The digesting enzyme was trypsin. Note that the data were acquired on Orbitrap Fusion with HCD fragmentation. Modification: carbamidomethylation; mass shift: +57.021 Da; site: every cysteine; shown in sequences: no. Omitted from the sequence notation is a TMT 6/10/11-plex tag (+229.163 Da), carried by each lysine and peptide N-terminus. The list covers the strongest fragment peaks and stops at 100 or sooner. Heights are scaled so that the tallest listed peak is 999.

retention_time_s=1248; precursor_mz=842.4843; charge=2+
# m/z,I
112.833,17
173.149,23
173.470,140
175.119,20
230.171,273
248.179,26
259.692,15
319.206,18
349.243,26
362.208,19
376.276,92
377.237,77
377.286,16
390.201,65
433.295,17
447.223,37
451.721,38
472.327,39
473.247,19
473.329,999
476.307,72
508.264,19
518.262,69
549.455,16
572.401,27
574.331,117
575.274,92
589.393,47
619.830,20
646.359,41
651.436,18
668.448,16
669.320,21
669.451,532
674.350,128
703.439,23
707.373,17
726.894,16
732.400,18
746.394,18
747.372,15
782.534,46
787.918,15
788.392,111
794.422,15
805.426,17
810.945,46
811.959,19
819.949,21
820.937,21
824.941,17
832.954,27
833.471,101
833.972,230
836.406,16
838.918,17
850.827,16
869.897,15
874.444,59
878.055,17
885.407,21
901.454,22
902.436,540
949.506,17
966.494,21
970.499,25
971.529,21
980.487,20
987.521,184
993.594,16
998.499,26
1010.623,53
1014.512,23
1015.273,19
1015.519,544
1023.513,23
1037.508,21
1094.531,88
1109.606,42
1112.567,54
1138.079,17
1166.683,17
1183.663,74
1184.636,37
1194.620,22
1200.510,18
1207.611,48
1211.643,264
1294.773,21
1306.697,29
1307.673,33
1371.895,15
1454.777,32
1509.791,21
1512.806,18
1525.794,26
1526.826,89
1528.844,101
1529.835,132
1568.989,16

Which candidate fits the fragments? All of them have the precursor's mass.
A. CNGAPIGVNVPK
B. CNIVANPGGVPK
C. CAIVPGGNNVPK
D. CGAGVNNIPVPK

Selected: D, CGAGVNNIPVPK.

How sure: 0.99
Peak identities: y2 = 473.329, b8 = 1015.519, b7 = 902.436, y4 = 669.451, intact tag = 230.171, b10 = 1211.643, prec-NH3++ = 833.972, a8 = 987.521, b5 = 674.350, b6 = 788.392, y1 = 376.276, b3 = 518.262, b1 = 390.201, a7 = 874.444, b9 = 1112.567, y7 = 1010.623, y5 = 782.534, a5 = 646.359, b2 = 447.223, y3 = 572.401, b8-NH3 = 998.499, b10-NH3 = 1194.620, b7-NH3 = 885.407, y11 = 1294.773, a1 = 362.208, y4-H2O = 651.436, y7-NH3 = 993.594